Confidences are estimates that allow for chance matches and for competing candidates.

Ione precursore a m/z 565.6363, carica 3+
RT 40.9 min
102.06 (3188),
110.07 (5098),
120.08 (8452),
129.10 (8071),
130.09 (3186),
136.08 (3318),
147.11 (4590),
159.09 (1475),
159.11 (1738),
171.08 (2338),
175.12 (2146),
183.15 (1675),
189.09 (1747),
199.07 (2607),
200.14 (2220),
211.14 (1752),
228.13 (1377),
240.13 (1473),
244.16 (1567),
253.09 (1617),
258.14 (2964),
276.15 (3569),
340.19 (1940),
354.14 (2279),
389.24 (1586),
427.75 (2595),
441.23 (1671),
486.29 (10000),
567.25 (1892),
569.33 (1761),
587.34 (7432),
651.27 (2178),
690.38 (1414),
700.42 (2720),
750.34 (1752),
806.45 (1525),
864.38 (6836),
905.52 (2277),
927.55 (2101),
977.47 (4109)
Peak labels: 102.06 is a1, 110.07 is imm(H), 129.10 is y1-H2O, 130.09 is y1-NH3, 147.11 is y1, 183.15 is internal-PL-CO, 189.09 is a2, 199.07 is b2-H2O, 200.14 is internal-NL-CO, 211.14 is internal-PL, 228.13 is internal-NL, 253.09 is internal-DH, 258.14 is y2-H2O, 276.15 is y2, 340.19 is internal-PLE, 354.14 is internal-TDH, 389.24 is y3, 441.23 is internal-TPLE, 486.29 is y4, 569.33 is y5-H2O, 587.34 is y5, 651.27 is b6-H2O, 690.38 is y12++, 700.42 is y6, 750.34 is b7-H2O, 864.38 is b8-H2O, 927.55 is y8, 977.47 is b9-H2O
Top candidate: ESVTDHVNLITPLEK
Confidence in the match: secure
Modified residues: none
Chemical formula: C74H123N19O26
Theoretical neutral mass: 1693.8887 Da
Precursor mass error: -0.9 ppm
Explained intensity: 75%
Bond coverage: 8 of 14
Protein: Serum amyloid P-component (APCS, P02743)
Organism: Homo sapiens
Neutral mass: 1693.887 Da
Residues whose order the peaks leave open: E1-V3, T4-V7, N8-L9

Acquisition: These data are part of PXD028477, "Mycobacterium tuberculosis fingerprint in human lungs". Organisms in this study: Homo sapiens and Mycobacterium tuberculosis H37Rv. Conditions of this sample: material: exhaled breath condensate; extract: total protein, trypsin digest. Protease used: trypsin. Spectra from Q Exactive HF-X.